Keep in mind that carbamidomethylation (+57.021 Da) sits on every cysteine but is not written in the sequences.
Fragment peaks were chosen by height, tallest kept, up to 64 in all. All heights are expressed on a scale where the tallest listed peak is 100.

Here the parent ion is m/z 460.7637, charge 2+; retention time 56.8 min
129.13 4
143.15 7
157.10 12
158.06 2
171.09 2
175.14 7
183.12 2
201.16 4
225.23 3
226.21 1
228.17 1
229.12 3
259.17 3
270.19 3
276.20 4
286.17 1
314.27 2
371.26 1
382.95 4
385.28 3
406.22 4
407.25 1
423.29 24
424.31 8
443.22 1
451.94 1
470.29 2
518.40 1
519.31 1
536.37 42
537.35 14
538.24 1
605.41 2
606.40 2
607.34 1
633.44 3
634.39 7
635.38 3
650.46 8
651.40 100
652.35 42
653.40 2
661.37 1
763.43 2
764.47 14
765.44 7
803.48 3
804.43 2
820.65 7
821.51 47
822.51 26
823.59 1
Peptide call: [Acetyl]-NLLLSYR
Confidence: 45%
Runners-up: RILSQM[Oxidation]R as its M+1 isotope, probability 10%; none of these, probability 45%
The fragments do not clearly separate these candidates.
Neutral mass: 919.513 Da
Matched peaks (top candidate): 129.13 [a1+]; 157.10 [b1+]; 175.14 [y1+]; 270.19 [b2+]; 382.95 [y6++]; 633.44 [y5-H2O+]; 634.39 [y5-NH3+]; 635.38 [y5-NH3+ isotope]; 651.40 [y5+]; 652.35 [y5+ isotope]; 764.47 [y6+]; 765.44 [y6+ isotope]

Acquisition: Species: Homo sapiens. Sample details: strain: HEK293T; material: cells; treatment: biotin; extract: streptavidin pull-down of biotinylated proteins. Digestion enzyme: trypsin. The peptide ions were fragmented by HCD; the mass spectrometer was Orbitrap Fusion. Fragment m/z values are accurate only to about 0.5.